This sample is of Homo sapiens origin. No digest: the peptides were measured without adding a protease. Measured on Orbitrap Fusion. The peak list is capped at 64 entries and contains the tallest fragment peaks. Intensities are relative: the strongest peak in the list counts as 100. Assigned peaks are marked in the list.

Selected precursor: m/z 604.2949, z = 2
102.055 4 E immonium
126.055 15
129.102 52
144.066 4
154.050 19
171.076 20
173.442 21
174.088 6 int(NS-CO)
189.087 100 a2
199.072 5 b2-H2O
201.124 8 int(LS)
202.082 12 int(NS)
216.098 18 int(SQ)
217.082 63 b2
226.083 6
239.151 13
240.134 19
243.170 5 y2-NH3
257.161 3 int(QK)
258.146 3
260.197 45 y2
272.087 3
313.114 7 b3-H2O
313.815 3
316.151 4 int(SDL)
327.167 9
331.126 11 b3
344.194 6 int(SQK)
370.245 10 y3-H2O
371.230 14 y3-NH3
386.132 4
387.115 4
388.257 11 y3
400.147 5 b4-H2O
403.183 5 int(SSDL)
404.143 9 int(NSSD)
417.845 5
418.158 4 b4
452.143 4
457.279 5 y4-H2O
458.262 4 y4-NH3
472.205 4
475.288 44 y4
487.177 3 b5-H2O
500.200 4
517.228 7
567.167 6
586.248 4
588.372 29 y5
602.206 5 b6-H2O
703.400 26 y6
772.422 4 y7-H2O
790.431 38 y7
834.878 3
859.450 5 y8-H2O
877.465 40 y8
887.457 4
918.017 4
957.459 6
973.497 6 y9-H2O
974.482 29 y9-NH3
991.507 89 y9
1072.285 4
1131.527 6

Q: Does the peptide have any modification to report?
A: No, nothing to report.

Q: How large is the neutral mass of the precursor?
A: Using (m/z − 1.00728) × 2, the mass is 1206.575 Da.

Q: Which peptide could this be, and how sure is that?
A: SENSSDLSQKL
Posterior probability: 0.99
Close rivals: n/a